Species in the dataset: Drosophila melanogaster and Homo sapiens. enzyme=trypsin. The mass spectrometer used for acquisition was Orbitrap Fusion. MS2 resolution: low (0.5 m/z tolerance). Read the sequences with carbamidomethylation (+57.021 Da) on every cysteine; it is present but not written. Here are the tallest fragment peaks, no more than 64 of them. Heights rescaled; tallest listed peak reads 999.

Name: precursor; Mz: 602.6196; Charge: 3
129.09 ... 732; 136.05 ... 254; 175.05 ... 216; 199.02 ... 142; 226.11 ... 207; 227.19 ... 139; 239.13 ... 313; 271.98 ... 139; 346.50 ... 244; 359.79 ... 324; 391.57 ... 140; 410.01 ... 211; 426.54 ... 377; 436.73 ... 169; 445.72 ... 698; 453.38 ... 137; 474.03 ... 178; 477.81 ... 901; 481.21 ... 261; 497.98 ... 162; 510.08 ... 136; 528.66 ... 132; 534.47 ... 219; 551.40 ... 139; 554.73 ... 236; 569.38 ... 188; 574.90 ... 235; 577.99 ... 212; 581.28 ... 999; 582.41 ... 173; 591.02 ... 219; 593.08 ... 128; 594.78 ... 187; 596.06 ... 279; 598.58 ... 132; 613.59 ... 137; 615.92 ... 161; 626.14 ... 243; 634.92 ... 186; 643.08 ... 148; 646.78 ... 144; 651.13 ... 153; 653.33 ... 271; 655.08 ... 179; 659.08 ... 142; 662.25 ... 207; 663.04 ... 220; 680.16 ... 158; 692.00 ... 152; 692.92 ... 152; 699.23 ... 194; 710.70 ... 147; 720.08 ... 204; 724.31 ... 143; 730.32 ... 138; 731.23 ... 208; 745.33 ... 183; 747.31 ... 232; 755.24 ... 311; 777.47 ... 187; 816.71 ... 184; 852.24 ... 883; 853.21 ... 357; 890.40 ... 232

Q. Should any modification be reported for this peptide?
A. Yes (oxidation on M7).

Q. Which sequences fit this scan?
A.
1) VRPKPGM[+15.9949]GDPEQCYR	0.98

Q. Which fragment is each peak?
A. {"y1": 175.05, "y3": 497.98, "y4": 626.14, "y5": 755.24, "y6": 852.24, "y6^2": 426.54, "b2^2": 129.09, "b4": 481.21, "b7^2": 391.57, "b9^2": 477.81, "imm(Y)": 136.05, "y6 isotope": 853.21}

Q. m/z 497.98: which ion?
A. Ion: y3. m/z: 497.98. Corresponds to the last 3 residues (CYR), charge 1+.

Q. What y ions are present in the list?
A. y1, y3, y4, y5 and y6.

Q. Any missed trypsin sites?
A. No missed sites.

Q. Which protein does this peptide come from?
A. RNA-binding protein lark (lark, Q94901, Drosophila melanogaster), residues 158 to 172.